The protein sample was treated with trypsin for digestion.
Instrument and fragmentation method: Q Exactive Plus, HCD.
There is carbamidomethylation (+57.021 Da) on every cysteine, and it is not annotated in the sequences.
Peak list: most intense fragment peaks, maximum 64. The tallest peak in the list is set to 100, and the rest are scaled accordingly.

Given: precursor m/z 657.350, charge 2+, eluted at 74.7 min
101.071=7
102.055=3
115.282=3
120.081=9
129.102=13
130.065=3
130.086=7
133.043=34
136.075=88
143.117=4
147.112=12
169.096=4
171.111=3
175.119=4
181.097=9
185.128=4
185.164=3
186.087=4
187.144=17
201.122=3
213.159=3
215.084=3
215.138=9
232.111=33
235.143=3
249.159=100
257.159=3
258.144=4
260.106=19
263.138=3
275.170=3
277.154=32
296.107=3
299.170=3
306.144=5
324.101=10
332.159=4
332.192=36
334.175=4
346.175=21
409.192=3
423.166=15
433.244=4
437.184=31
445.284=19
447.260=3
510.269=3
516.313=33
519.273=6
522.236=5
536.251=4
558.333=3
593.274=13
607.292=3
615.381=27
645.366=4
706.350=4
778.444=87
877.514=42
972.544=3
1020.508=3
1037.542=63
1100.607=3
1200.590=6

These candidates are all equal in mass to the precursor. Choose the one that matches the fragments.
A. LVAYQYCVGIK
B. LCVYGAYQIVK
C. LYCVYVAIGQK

C; LYCVYVAIGQK. Counting the matched b and y ions gives 4 for A, 5 for B and 12 for C.

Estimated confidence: very strong
Marked peaks:
y(1): 147.112
y(2): 275.170
y(3): 332.192
y(5): 516.313
y(6): 615.381
y(7): 778.444
y(8): 877.514
y(9): 1037.542
y(9)^2+: 519.273
b(2): 277.154
b(3): 437.184
b(4): 536.251
y(1)-H2O: 129.102
y(1)-NH3: 130.086
y(2)-H2O: 257.159
y(2)-NH3: 258.144
y(9)-NH3: 1020.508
a(2): 249.159
a(3): 409.192
internal VA-CO: 143.117
internal VA: 171.111
internal AI: 185.128
internal GQ: 186.087
internal CV-CO: 232.111
internal VY-CO: 235.143
internal CV: 260.106
internal VY: 263.138
internal YC-CO: 296.107
internal IGQ: 299.170
internal YC: 324.101
internal YVA: 334.175
internal YCV: 423.166
internal VYVA: 433.244
internal YVAI: 447.260
internal CVYV: 522.236
imm(Q): 101.071
imm(C(cam)): 133.043
imm(Y): 136.075